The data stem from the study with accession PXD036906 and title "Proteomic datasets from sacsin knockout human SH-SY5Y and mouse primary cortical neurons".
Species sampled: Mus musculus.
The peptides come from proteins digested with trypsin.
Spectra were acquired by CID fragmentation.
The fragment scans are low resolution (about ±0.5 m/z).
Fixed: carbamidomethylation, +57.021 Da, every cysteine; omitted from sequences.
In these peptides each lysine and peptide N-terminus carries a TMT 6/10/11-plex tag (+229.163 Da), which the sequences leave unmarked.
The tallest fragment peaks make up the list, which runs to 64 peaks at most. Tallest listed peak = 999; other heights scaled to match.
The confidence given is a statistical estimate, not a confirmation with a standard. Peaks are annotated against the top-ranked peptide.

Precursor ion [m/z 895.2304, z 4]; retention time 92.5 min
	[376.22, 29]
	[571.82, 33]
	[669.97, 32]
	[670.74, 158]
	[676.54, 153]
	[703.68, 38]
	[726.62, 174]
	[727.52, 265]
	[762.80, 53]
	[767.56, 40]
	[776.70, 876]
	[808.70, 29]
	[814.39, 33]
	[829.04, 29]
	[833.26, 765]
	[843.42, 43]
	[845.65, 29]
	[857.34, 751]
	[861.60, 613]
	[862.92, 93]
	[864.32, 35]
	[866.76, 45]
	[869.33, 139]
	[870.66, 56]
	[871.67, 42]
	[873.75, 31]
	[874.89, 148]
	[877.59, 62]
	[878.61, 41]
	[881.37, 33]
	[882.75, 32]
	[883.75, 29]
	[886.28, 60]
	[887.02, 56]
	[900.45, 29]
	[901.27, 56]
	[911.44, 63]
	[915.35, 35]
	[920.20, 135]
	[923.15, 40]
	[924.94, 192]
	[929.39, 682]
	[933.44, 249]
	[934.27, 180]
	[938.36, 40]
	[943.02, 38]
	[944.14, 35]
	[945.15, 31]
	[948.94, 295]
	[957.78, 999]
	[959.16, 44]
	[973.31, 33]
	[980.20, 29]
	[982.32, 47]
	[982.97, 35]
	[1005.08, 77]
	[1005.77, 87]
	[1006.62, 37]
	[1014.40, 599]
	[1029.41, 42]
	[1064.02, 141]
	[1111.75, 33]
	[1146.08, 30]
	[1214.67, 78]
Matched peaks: 376.22 is y1 +K | 814.39 is y5 | 857.34 is y13^2 | 900.45 is y14^2 +S | 929.39 is y15^2 +G | 957.78 is y16^2 +G | 1014.40 is y17^2 +I | 676.54 is y17^3 | 1064.02 is y18^2 +V | 776.70 is b11^2 | 833.26 is b12^2 +I | 861.60 is b13^2 +G | 933.44 is b15^2 +GS | 920.20 is y15-H2O^2 | 924.94 is b15-NH3^2 or b15-H2O^2 | 948.94 is y16-H2O^2 or y16-NH3^2
Candidate peptides:
1. HIQEWGPFDLVIGGSPCNDLSIVNPARK | 90%
Elemental formula: C155[13C]8H255N41[15N]2O45S | Precursor mass error: +0.2 ppm | Intensity explained: 69% | Bond coverage: 8 of 27